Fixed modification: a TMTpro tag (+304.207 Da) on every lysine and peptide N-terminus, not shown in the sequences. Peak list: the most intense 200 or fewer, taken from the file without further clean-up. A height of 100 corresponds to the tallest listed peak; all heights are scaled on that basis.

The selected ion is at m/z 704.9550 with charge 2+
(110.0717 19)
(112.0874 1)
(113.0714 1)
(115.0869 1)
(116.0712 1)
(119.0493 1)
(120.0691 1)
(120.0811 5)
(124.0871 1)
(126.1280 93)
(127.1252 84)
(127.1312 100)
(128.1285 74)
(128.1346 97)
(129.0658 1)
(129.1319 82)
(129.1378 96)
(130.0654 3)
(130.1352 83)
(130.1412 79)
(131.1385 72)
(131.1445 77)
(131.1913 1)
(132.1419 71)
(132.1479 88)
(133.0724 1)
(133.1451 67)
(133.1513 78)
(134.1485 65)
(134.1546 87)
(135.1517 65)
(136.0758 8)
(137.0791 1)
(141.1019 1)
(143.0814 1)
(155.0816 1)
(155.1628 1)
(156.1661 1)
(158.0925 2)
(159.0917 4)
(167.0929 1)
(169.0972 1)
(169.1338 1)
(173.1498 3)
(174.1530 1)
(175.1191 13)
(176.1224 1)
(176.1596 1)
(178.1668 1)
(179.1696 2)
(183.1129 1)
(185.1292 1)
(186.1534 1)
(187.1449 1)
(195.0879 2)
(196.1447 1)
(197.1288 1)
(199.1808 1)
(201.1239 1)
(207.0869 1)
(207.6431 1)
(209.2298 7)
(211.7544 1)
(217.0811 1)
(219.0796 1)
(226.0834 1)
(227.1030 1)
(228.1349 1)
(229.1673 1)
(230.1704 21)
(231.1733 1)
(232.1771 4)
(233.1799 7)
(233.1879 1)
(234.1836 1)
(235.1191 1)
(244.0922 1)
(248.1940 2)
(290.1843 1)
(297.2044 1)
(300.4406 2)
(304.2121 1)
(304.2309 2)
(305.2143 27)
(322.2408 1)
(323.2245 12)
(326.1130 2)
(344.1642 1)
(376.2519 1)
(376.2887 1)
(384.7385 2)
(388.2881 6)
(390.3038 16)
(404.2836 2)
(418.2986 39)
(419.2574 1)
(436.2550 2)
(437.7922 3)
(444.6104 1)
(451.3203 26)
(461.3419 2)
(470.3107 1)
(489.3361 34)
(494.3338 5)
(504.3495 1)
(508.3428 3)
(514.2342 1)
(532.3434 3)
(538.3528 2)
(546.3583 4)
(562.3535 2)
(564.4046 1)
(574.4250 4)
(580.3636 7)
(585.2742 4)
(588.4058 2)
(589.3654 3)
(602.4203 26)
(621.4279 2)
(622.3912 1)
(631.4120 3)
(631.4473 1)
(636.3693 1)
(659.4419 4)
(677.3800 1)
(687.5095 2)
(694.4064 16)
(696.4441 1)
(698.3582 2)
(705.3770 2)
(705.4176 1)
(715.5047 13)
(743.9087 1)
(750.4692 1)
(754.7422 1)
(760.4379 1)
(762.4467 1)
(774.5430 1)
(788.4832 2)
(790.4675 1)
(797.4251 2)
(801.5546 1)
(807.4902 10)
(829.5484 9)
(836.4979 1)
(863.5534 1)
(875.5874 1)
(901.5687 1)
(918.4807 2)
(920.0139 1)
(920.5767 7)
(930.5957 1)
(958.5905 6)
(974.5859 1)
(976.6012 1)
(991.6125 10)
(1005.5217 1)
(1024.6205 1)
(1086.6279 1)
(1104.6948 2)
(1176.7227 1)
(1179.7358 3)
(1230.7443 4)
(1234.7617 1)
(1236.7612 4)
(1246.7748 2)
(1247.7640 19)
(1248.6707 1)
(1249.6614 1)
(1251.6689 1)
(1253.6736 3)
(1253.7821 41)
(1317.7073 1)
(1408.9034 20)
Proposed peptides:
#1 LALLNEK, 98%
Share of listed intensity explained: 84%; Backbone bonds with an ion: 6 of 6; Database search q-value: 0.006; From protein: Nuclear mitotic apparatus protein 1 (NUMA1, Q14980); Location: 261-267
Peak assignments:
reporter 126.13
reporter 127.13
reporter 127.13
reporter 128.13
reporter 128.13
reporter 129.13
reporter 129.14
reporter 130.14
reporter 130.14
reporter 131.14
reporter 131.14
reporter 132.14
reporter 132.15
reporter 133.15
reporter 133.15
reporter 134.15
reporter 134.15
reporter 135.15
intact tag 305.21
a1 390.30
b1 418.30
y1 451.32
a2 461.34
b2 489.34
y2-18 562.35
a3 574.43
y2 580.36
b3 602.42
y3-17 677.38
a4 687.51
y3 694.41
precursor-17^2 696.44
b4 715.50
y4-17 790.47
a5 801.55
y4 807.49
b5 829.55
y5 920.58
a6 930.60
b6 958.59
y6-17 974.59
y6 991.61
precursor 1408.90

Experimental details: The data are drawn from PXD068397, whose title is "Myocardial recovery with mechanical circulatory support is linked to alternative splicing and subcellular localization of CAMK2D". The sample was sourced from Homo sapiens. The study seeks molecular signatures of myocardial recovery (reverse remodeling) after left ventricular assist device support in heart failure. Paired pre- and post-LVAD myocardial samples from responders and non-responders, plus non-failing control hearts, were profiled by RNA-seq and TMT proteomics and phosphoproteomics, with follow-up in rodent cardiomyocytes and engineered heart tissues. The proteins were cleaved with trypsin. The data come from Q Exactive HF-X. Fragment peaks have been charge-reduced to 1+ wherever their charge could be determined.